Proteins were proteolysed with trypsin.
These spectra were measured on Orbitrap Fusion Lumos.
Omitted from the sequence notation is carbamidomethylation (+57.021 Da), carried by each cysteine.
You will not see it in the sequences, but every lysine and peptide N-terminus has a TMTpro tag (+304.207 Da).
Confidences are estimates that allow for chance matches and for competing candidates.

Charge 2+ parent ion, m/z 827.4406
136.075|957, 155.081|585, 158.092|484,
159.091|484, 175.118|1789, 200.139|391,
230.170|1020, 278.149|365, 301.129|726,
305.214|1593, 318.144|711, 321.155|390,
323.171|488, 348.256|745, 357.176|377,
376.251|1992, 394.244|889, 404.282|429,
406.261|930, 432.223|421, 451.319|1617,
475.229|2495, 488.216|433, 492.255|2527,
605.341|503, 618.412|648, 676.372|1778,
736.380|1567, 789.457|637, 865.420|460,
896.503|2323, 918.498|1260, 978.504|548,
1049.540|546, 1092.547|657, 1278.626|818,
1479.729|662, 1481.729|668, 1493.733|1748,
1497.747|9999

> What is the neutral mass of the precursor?
1652.867 Da, from (m/z − 1.00728) × 2.

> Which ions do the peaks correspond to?
492.255 = y_4, 475.229 = y_4-17, 376.251 = b_1, 175.118 = y_1, 676.372 = b_3, 305.214 = cleaved tag, 736.380 = y_6, 918.498 = b_5, 136.075 = immonium Y, 1278.626 = y_10, 348.256 = a_1, 301.129 = int. WN, 318.144 = int. PGY, 1092.547 = y_9, 789.457 = b_4, 155.081 = int. PG, 978.504 = y_8, 1049.540 = b_6, 605.341 = y_5, 159.091 = immonium W, 158.092 = y_1-17, 865.420 = y_7, 488.216 = int. NIEM, 321.155 = y_2-17, 357.176 = int. NIE

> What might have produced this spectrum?
AWNIEMLPGYR, almost certain